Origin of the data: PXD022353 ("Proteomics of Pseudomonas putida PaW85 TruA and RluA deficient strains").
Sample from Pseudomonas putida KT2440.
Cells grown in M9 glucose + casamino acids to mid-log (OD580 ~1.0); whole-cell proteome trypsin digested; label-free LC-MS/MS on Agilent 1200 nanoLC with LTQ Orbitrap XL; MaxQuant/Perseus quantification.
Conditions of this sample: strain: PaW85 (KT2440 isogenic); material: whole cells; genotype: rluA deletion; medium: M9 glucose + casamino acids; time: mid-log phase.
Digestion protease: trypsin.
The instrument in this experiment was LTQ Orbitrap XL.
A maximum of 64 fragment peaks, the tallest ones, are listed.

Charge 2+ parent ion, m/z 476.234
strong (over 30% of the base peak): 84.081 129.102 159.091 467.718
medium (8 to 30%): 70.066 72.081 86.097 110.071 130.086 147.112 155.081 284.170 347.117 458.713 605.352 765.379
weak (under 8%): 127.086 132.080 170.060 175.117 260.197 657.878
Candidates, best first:
- WC(cam)LAHHK 98%
Molecular formula: C43H62N14O9S
Calculated monoisotopic mass: 950.4545 Da
Matched intensity: 83%
Backbone bonds with an ion: 4 of 6
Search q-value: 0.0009
Source protein: Phosphomethylpyrimidine synthase (thiC, Q88DA5)
Species: Pseudomonas putida
Labelled peaks:
  84.081 Imm-K-NH3
  86.097 Imm-L/I
  110.071 Imm-H
  129.102 y1-H2O
  130.086 y1-NH3
  147.112 y1
  159.091 Imm-W
  284.170 y2
  347.117 b2
  467.718 precursor-NH3²⁺
  605.352 y5
  765.379 y6